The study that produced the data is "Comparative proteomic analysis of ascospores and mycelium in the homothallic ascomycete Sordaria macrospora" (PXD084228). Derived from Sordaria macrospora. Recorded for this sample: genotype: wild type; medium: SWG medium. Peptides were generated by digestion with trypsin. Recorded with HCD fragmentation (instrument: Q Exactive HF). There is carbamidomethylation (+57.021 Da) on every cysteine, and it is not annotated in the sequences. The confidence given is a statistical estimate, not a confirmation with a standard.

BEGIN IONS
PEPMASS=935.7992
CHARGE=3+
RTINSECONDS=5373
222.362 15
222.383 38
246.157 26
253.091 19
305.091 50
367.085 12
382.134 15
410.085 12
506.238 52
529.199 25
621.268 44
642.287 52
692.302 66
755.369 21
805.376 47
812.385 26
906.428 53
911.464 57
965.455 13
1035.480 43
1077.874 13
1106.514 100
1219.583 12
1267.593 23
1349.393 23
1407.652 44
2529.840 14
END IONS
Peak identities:
* 1106.514 = y10
* 692.302 = y6
* 911.464 = b8
* 906.428 = y8
* 506.238 = y4
* 642.287 = b5
* 805.376 = y7
* 1407.652 = y13
* 621.268 = y5
* 1035.480 = y9
* 246.157 = y2
* 812.385 = b7
* 529.199 = b4
* 1267.593 = b12-H2O
* 755.369 = b6
* 253.091 = b2
* 382.134 = b3
* 1219.583 = y11
Leading candidate: DHEFILGVADTSITSLAETLADMEAR (99%)
Mods: none
Calculated monoisotopic mass: 2804.3538 Da
Share of listed intensity explained: 79%
Cleavages seen: 17 of 25
Protein's organism: Sordaria macrospora